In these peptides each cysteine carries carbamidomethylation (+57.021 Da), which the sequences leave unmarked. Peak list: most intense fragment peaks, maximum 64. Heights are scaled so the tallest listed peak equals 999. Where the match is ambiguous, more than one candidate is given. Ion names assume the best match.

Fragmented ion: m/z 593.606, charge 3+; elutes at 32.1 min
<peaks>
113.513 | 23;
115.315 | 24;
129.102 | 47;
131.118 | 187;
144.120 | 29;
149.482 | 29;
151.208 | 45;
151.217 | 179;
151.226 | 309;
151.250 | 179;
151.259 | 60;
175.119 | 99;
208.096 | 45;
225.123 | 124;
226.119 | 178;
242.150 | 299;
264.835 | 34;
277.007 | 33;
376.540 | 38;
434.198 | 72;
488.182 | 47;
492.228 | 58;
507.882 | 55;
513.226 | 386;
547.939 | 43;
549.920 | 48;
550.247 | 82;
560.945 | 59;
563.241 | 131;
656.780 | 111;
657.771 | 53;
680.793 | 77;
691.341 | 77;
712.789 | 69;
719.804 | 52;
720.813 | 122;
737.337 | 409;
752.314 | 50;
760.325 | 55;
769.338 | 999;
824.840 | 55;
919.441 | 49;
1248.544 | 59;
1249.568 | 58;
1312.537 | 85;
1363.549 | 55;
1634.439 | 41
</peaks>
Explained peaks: y1 = 175.119; b2-NH3 = 225.123; internal QP = 226.119; b2 = 242.150; y4 = 434.198; y13³⁺ = 513.226; y5 = 563.241; y11²⁺ = 656.780; y6 = 691.341; y12²⁺ = 720.813; y13-CH4SO²⁺ = 737.337; y13-H2O²⁺ = 760.325; y13²⁺ = 769.338; y14-NH3²⁺ = 824.840; y8 = 919.441; y11-CH4SO = 1248.544; y11 = 1312.537
Leading candidate: IQPQMDM(+15.99)VEKESGDR (favoured); else IQPQM(+15.99)DMVEKESGDR (outside chance)

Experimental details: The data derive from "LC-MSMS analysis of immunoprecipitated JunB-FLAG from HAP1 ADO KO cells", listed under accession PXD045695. The sample was prepared from Homo sapiens. Sample conditions: strain: HAP1; material: cells; genotype: ADO knockout, transfected with JUNB-FLAG plasmid; health: chronic myelogenous leukemia derived cell line; treatment: non-targeting control siRNA; dose: 25 nM siRNA; medium: IMDM; extract: JUNB-FLAG immunoprecipitation (Flag-Trap), Arg-C digest. Note that the data were acquired on Orbitrap Eclipse with HCD fragmentation.